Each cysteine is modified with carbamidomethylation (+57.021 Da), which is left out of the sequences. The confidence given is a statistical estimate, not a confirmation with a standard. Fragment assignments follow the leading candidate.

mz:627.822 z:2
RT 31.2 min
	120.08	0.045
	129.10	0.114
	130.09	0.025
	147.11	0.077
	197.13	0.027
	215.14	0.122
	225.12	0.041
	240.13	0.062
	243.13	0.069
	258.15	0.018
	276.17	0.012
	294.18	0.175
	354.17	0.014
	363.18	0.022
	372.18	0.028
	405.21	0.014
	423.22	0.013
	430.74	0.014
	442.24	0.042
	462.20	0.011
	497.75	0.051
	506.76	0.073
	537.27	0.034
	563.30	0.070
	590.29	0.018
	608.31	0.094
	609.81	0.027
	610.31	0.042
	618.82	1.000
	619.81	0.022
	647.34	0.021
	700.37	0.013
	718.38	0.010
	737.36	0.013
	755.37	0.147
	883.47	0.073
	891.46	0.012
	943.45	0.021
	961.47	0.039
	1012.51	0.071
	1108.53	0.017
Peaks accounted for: 147.11 is y1 +K, 294.18 is y2 +F, 423.22 is y3 +E, 537.27 is y4 +N, 608.31 is y5 +A, 755.37 is y6 +F, 883.47 is y7 +K, 442.24 is y7 2+, 1012.51 is y8 +E, 506.76 is y8 2+, 563.30 is y9 2+ +L, 243.13 is b2 +EL, 372.18 is b3 +E, 647.34 is b5 +KF, 718.38 is b6 +A, 961.47 is b8 +NE, 1108.53 is b9 +F, 129.10 is y1-H2O, 130.09 is y1-NH3, 276.17 is y2-H2O, 405.21 is y3-H2O, 590.29 is y5-H2O, 737.36 is y6-H2O, 497.75 is y8-H2O 2+, 225.12 is b2-H2O, 354.17 is b3-H2O, 700.37 is b6-H2O, 943.45 is b8-H2O, 215.14 is a2, 618.82 is parent-H2O 2+, 240.13 is int(EK-H2O), 258.15 is int(EK), 462.20 is int(FANE), 120.08 is immonium F
Possible peptides:
1. ELEKFANEFK, very high
Modifications: none
Formula: C58H87N13O18
Measured neutral mass: 1253.629 Da

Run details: Fragmented by HCD. The sample consists of synthetic peptides.